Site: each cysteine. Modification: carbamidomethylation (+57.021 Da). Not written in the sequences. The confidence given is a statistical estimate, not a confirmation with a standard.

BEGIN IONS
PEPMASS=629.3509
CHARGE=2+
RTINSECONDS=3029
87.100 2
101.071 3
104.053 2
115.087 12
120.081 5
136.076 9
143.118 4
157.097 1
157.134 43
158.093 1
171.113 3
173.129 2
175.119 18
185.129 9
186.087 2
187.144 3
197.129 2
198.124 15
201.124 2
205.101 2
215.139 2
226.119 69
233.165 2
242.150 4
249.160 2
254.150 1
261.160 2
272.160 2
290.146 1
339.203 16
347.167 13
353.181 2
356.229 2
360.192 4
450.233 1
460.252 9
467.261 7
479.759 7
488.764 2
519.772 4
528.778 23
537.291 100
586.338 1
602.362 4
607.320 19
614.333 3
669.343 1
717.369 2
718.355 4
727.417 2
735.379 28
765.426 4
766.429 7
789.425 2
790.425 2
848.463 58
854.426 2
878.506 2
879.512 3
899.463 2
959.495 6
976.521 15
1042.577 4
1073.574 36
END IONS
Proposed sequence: AIPQLQFLGDR, probability 0.99
Modified residues: none
Calculated monoisotopic mass: 1256.6877 Da
Precursor error: -0.4 ppm
Intensity explained: 85%
Backbone bonds with an ion: 9 of 10
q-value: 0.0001
Protein: Slr0841 protein (slr0841, Q55426)
Precursor neutral mass: 1256.687 Da
Order not fixed by the main ion series: A1-I2
Assigned peaks: 101.07 [Imm-Q] | 120.08 [Imm-F] | 143.12 [internal-LG-CO] | 157.13 [a2] | 158.09 [y1-NH3] | 171.11 [internal-LG] | 175.12 [y1] | 185.13 [b2] | 198.12 [internal-PQ-CO] | 226.12 [internal-PQ] | 233.17 [internal-FL-CO] | 242.15 [internal-QL] | 261.16 [internal-FL] | 290.15 [y2] | 339.20 [internal-IPQ] | 347.17 [y3] | 460.25 [y4] | 467.26 [internal-PQLQ] | 479.76 [y8-H2O++] | 488.76 [y8++] | 528.78 [y9-NH3++] | 537.29 [y9++] | 607.32 [y5] | 614.33 [internal-PQLQF] | 717.37 [y6-H2O] | 718.36 [y6-NH3] | 727.42 [internal-PQLQFL] | 735.38 [y6] | 848.46 [y7] | 959.50 [y8-NH3] | 976.52 [y8] | 1073.57 [y9]

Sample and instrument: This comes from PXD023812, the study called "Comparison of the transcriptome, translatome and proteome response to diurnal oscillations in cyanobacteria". Origin (species): Synechocystis sp. PCC 6803 substr. GT-I. Experimental condition: strain: PCC 6803 substrain GT-I; material: cells; medium: BG-11; setting: turbidostat photobioreactor, artificial day-night light regime, 7% CO2. The proteins had been digested by trypsin. Measured on Q Exactive HF (HCD).